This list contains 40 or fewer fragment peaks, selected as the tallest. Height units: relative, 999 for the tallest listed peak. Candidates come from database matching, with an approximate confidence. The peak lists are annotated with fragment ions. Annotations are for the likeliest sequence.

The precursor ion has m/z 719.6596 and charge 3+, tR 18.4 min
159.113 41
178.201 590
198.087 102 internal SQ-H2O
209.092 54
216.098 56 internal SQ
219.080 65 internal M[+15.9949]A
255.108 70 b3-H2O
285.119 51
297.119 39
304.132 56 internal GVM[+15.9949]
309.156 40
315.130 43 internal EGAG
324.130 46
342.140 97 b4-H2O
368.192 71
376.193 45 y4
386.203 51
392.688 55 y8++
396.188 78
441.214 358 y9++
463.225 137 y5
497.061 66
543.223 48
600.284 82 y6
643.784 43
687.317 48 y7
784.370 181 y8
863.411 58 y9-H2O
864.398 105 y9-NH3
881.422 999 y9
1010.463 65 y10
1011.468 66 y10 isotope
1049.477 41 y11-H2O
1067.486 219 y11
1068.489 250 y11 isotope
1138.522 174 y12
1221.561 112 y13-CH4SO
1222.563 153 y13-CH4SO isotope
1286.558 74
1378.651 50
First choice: GSQSVEGAGVM[+15.9949]AGEPPSHSSGGR
Confidence in the match: 90%
Chemical formula: C85H137N29O35S; Calculated mass: 2155.9553 Da; Precursor error: +0.8 ppm; Explained intensity: 73%; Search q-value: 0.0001; From protein: WASH complex subunit 2 (Washc2, Q6PGL7); Protein positions: 1136-1158; Taxon: Mus musculus; Neutral mass: 2155.957 Da; Order taken from the database: G1-M11, S20-R23

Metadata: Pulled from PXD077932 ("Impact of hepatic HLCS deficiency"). The sample was obtained from Mus musculus. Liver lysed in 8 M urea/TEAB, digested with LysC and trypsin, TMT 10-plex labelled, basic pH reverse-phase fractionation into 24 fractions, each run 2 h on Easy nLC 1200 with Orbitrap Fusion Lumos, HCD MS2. The sample: run type: fraction series; material: liver; genotype: Hlcs floxed; time: 24 h fasted; tmt mix: eGFP-injected control and iCre-injected Hlcs liver knockout; fraction: 6. enzyme=trypsin. Data were collected with HCD fragmentation on Orbitrap Fusion Lumos.